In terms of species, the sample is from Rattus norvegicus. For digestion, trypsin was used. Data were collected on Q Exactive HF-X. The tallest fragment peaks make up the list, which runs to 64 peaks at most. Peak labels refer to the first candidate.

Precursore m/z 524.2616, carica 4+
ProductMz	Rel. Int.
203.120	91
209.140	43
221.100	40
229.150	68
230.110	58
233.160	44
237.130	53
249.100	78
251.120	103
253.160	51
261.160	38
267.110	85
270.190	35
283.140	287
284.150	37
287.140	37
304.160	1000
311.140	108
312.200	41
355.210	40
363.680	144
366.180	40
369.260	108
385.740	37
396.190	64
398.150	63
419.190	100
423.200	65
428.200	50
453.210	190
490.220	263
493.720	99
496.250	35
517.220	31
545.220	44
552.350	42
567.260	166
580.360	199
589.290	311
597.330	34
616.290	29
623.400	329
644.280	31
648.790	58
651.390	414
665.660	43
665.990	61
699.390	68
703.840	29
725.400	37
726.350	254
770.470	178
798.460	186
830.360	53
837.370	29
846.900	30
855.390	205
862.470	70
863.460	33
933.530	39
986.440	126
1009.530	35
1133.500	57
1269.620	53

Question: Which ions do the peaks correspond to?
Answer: 267.11 (internal-EH); 270.19 (internal-LR); 283.14 (internal-PGGA); 287.14 (y2-NH3+); 304.16 (y2+); 311.14 (internal-FY); 363.68 (y6++); 369.26 (b3+); 398.15 (internal-MEH); 419.19 (y3+); 423.20 (internal-HVAD); 428.20 (y7++); 490.22 (y4+); 493.72 (y8++); 545.22 (internal-FMEH); 567.26 (y9++); 580.36 (b6+); 589.29 (y5+); 623.40 (a7+); 648.79 (y10++); 651.39 (b7+); 665.66 (y17+++); 665.99 (y17+++ 13C); 726.35 (y6+); 770.47 (a8+); 798.46 (b8+); 837.37 (y7-H2O+); 855.39 (y7+); 986.44 (y8+); 1133.50 (y9+)

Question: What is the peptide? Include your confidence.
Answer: VLRPGGAFYFMEHVADER
Confidence in the match: 0.99